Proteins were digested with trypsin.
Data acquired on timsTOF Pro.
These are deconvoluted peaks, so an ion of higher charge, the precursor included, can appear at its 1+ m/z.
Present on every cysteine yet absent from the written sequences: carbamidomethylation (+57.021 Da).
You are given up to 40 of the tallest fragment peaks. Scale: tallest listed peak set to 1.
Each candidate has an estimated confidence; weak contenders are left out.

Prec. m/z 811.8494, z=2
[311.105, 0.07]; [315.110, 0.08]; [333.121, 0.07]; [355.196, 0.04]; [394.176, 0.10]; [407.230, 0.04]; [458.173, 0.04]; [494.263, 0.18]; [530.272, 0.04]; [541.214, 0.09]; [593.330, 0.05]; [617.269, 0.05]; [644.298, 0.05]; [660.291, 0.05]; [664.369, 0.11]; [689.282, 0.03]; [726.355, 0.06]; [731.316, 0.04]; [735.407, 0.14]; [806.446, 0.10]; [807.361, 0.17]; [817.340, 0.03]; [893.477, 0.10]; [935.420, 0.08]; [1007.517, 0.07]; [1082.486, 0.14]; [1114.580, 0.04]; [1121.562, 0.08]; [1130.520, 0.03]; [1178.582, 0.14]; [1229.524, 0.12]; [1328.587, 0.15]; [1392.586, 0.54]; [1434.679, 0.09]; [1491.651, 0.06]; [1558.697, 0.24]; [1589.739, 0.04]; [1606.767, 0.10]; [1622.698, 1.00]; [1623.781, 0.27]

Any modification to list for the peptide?
Yes, the following: oxidation on M4.

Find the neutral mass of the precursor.
1621.684 Da, calculated as (m/z − 1.00728) × 2.

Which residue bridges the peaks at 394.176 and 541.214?
The observed gap, 147.038, agrees with the residue mass of methionine (M) with oxidation, 147.035.

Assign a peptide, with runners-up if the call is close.
#1 MVYM(ox)FQYDSTHGK (prob. 99%)

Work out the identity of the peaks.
{"b3": 394.176, "internal YM(ox)F": 458.173, "b4": 541.214, "y6": 644.298, "y7": 807.361, "y8": 935.420, "y9": 1082.486, "y10": 1229.524, "y11-64": 1328.587, "y11": 1392.586, "y12": 1491.651, "precursor": 1622.698}

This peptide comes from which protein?
Glyceraldehyde-3-phosphate dehydrogenase (Gapdh, P16858), residues 41 to 53; it is shared, with other genes numbering 3.

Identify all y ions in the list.
y6, y7, y8, y9, y10, y11 and y12.

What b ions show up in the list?
b3 and b4.